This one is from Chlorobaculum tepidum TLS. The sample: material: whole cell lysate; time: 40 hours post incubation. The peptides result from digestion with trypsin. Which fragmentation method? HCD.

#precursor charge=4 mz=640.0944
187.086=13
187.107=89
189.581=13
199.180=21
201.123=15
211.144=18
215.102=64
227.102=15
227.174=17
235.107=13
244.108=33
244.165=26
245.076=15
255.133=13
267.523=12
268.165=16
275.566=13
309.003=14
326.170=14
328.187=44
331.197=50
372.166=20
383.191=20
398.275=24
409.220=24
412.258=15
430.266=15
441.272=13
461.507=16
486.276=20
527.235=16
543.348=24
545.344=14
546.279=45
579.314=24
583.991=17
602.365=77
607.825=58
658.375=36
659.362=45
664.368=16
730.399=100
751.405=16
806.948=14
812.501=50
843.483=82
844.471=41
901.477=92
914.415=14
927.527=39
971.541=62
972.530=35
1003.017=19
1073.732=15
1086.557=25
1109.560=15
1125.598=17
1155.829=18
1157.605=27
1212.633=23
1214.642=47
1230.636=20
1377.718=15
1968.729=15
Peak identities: 409.220 = y3 +AYR, 546.279 = y4 +H, 659.362 = y5 +L, 730.399 = y6 +A, 843.483 = y7 +I, 971.541 = y8 +Q, 486.276 = y8++, 579.314 = y9++ +W, 1214.642 = y10 +G, 607.825 = y10++, 664.368 = y11++ +I, 751.405 = y13++ +SS, 398.275 = b4, 545.344 = b5 +F, 602.365 = b6 +G, 812.501 = b8 +PL, 927.527 = b9 +D, 1230.636 = b12 +ESS, 1125.598 = b11-H2O, 1212.633 = b12-H2O, 201.123 = int SI, 211.144 = int PL, 235.107 = int AY, 244.108 = int GW, 245.076 = int DE, 268.165 = int GPL, 326.170 = int PLD, 372.166 = int GWQ, 383.191 = int GPLD
Top hit: KGIVFGPLDESSIGWQIALHAYR (high)
Modified residues: none; Molecular formula: C119H181N31O32; Precursor mass error: -0.2 ppm; Protein match: Enoyl-[acyl-carrier-protein] reductase [NADH] (fabI, Q8KFH6); Position in protein: 14-36; Taxon: Chlorobaculum tepidum; Measured neutral mass: 2556.348 Da; Residues the ladder does not order: K1-V4, P7-L8, A21-R23